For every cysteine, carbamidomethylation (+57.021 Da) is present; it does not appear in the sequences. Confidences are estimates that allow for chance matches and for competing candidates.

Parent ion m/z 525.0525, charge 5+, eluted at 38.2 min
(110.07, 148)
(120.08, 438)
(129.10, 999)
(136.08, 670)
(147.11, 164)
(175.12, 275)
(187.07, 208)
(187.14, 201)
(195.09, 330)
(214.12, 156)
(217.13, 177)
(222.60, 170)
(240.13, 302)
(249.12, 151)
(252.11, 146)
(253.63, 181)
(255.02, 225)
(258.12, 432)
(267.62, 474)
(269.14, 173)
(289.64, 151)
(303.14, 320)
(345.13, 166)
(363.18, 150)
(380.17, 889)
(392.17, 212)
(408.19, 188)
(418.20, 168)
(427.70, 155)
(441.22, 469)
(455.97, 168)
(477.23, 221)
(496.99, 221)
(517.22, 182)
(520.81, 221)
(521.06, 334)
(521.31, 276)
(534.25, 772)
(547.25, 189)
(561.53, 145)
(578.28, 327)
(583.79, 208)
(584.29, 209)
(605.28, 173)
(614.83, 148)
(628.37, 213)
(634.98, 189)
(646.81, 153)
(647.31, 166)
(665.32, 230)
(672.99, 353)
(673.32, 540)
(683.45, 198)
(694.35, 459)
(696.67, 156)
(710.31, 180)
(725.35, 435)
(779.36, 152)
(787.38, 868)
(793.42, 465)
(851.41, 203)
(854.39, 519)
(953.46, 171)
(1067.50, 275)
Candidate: GHGQPGADAEKPFYVNVEFHHER 0.99
Error: +2.1 ppm | Matched intensity: 60% | Bonds covered: 15 of 22 | Protein: Breakpoint cluster region protein (BCR, P11274) | Protein positions: 164-186 | Order not fixed by the main ion series: G1-H2, P5-G6, D8-K11, P12-F13, H21-E22
Peak annotations: 110.07 imm H, 120.08 imm F, 136.08 imm Y, 175.12 y1+, 187.07 internal-AD, 195.09 b2+, 214.12 internal-VN, 252.11 b3+, 267.62 b6++, 289.64 y4++, 303.14 b7++, 363.18 y5++, 380.17 b4+, 408.19 internal-PFY, 427.70 y6++, 441.22 y3+, 477.23 y7++, 517.22 b6-NH3+, 534.25 b6+, 578.28 y4+, 583.79 y9++, 584.29 y9++ iso1, 605.28 b7+, 646.81 b13++, 647.31 b13++ iso1, 665.32 y10++, 672.99 y16+++, 673.32 y16+++ iso1, 696.67 y17+++, 725.35 y5+, 787.38 y12++, 854.39 y6+, 953.46 y7+, 1067.50 y8+

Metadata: The sample derives from Homo sapiens. The proteins underwent trypsin digestion. Fragmentation by HCD.